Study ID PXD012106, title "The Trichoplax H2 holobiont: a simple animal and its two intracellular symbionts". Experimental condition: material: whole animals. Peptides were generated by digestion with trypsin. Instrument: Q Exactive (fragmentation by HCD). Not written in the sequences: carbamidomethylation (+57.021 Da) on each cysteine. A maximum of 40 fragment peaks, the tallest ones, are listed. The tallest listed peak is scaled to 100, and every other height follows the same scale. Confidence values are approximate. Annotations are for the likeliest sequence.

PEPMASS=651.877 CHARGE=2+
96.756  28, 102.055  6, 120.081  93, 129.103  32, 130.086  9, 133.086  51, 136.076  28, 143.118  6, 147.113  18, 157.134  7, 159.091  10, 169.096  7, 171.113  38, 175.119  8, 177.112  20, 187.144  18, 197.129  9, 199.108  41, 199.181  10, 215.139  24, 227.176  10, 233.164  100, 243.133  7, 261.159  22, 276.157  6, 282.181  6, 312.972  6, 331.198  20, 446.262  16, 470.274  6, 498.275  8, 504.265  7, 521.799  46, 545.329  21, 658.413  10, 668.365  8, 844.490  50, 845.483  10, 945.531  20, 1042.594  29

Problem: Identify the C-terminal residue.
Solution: Lysine (K).

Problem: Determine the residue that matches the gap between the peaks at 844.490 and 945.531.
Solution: Gap: 101.041 | Match: threonine (T) | Residue mass: 101.048

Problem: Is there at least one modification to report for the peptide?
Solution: Nope.

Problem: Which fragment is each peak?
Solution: 147.113: y1 +K, 276.157: y2 +E, 446.262: y4 +AV, 545.329: y5 +V, 658.413: y6 +L, 844.490: y7 +W, 945.531: y8 +T, 1042.594: y9 +P, 521.799: y9 2+, 261.159: b2 +FI, 129.103: y1-H2O, 130.086: y1-NH3, 233.164: a2, 143.118: int VA-CO, 171.113: int VA, 199.108: int PT, 470.274: int WLVA, 498.275: int IPTW, 102.055: imm. E, 120.081: imm. F, 159.091: imm. W

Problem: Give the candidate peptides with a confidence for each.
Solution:
#1 FIPTWLVAVEK: 99%

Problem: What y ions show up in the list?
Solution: y1, y2, y4, y5, y6, y7, y8 and y9.

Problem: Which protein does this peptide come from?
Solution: Uncharacterized protein (TRIADDRAFT_63110, B3RW74, Trichoplax adhaerens), residues 127 to 137.

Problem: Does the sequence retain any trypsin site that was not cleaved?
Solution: No, none.